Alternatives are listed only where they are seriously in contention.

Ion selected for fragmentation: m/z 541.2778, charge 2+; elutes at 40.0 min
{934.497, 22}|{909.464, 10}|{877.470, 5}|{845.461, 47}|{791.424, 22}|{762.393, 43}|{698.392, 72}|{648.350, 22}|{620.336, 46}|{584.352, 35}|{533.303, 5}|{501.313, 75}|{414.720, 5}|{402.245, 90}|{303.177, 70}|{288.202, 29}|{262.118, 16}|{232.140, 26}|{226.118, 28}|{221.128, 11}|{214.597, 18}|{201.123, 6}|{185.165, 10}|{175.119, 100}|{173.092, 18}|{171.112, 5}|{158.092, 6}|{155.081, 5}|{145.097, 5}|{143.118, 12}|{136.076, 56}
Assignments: 143.118 -> int(VA-28) | 145.097 -> a2 | 155.081 -> b2-18 | 158.092 -> y1-17 | 171.112 -> int(VA) | 173.092 -> b2 | 175.119 -> y1 | 232.140 -> y2 | 262.118 -> int(FN) | 303.177 -> y3 | 402.245 -> y4 | 501.313 -> y5 | 584.352 -> y6-64 | 648.350 -> y6 | 698.392 -> y7-64 | 762.393 -> y7 | 845.461 -> y8-64 | 909.464 -> y8
Peptide matches:
- ATFNM[+15.9949]VVAGR (prob. 99%)
PTMs: oxidation on M5 | Elemental formula: C46H76N14O14S | Calculated monoisotopic mass: 1080.5386 Da | Error: +2.2 ppm | Intensity explained: 71% | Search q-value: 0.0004 | Neutral mass: 1080.541 Da | Order taken from the database: A1-T2

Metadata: Sample details: organism: Homo sapiens (ancient); material: dental calculus; extract: demineralized, SP3 protein extraction. Digested with trypsin. Acquisition was done on Q Exactive.